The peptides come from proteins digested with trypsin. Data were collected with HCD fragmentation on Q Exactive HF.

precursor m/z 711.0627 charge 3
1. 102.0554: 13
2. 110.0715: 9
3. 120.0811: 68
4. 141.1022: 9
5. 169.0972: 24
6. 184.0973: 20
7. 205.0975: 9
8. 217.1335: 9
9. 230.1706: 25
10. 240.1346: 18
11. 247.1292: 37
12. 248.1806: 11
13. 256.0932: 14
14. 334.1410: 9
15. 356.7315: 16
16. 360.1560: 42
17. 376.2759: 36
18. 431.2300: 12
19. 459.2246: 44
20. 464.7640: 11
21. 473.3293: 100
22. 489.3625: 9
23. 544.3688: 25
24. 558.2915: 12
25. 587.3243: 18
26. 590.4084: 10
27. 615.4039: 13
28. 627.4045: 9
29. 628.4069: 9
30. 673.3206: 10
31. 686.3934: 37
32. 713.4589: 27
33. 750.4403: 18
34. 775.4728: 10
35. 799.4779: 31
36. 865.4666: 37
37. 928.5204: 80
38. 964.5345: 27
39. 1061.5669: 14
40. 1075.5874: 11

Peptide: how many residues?
It has 16 residues.

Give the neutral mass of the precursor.
Neutral mass = 3 × (m/z − 1.00728) = 2130.166 Da.

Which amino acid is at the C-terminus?
Lysine, i.e. K.

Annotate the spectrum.
  376.2759 y1 +K[TMT6plex]
  473.3293 y2 +P
  544.3688 y3 +A
  615.4039 y4 +A
  356.7315 y5^2 +P
  587.3243 b3 +[TMT6plex]-EID
  686.3934 b4 +V
  799.4779 b5 +L
  928.5204 b6 +E
  1075.5874 b7 +F
  141.1022 AP-CO internal
  169.0972 AP internal
  205.0975 FG internal
  240.1346 APA internal
  334.1410 EFG internal
  102.0554 immonium E
  120.0811 immonium F
  230.1706 tag ion

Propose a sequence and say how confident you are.
[TMT6plex]-EIDVLEFGESAPAAPK[TMT6plex]
Confidence in the match: confident

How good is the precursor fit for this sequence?
That is an error of +2.3 ppm, since the calculated m/z is 711.0611.